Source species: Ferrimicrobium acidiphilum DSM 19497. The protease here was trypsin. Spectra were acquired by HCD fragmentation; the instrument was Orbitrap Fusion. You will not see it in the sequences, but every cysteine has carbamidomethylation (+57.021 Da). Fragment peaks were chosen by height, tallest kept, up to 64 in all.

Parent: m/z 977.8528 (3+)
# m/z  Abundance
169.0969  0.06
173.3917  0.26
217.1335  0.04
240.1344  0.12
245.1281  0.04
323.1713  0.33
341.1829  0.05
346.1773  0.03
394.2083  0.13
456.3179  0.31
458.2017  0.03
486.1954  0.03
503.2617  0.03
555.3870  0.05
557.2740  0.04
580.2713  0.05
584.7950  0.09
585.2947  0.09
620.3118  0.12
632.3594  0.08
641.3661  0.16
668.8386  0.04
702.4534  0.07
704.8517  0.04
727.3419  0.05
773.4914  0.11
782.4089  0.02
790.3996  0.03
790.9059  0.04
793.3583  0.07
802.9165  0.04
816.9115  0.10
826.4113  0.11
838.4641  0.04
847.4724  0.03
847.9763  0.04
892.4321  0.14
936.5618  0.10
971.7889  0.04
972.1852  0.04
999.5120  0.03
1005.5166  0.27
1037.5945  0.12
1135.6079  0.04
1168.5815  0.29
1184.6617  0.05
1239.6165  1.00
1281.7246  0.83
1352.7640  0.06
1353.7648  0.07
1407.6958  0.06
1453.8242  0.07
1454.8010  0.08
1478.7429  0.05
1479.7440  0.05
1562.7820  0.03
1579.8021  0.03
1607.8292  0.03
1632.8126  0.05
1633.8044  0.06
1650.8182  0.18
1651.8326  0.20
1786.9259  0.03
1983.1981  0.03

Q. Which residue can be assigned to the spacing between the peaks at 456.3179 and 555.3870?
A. Gap 99.0691: valine (V), residue mass 99.0684.

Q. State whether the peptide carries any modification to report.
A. Yes. Modification(s): cyclisation to pyroglutamate on the N-terminus.

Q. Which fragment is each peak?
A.
  456.3179 y(4)
  555.3870 y(5) +V
  702.4534 y(6) +F
  773.4914 y(7) +A
  936.5618 y(8) +Y
  1037.5945 y(9) +T
  1184.6617 y(10) +F
  1281.7246 y(11) +P
  641.3661 y(11)^2+
  1352.7640 y(12) +A
  486.1954 b(5)
  793.3583 b(8) +VAH
  892.4321 b(9) +V
  1005.5166 b(10) +L
  503.2617 b(10)^2+
  1168.5815 b(11) +Y
  584.7950 b(11)^2+
  1239.6165 b(12) +A
  620.3118 b(12)^2+
  668.8386 b(13)^2+ +P
  1407.6958 b(14) +A
  1478.7429 b(15) +A
  1579.8021 b(16) +T
  790.3996 b(16)^2+
  1650.8182 b(17) +A
  632.3594 y(11)-H2O^2+
  838.4641 y(16)-NH3^2+
  1632.8126 b(17)-H2O
  1633.8044 b(17)-NH3
  816.9115 b(17)-H2O^2+
  458.2017 a(5)
  972.1852 precursor-NH3^3+
  169.0969 AP internal
  217.1335 PF-CO internal
  240.1344 APA internal
  245.1281 PF internal
  341.1829 PAAT internal
  346.1773 PFT internal
  727.3419 PFTYAF internal
  585.2947 b(11)^2+ isotope
  790.9059 b(16)^2+ isotope
  1353.7648 y(12) isotope
  1479.7440 b(15) isotope
  1651.8326 b(17) isotope

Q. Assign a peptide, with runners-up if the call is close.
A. (pyro)-QPGGYVAHVLYAPAATAPFTYAFVPVIK
Posterior probability: 99%
Other candidates: none

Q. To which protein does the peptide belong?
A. Glycosyltransferase RgtA/B/C/D-like domain-containing protein (FEAC_29130, A0A0D8FQC8), residues 737 to 764.

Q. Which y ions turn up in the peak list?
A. y4, y5, y6, y7, y8, y9, y10, y11 and y12.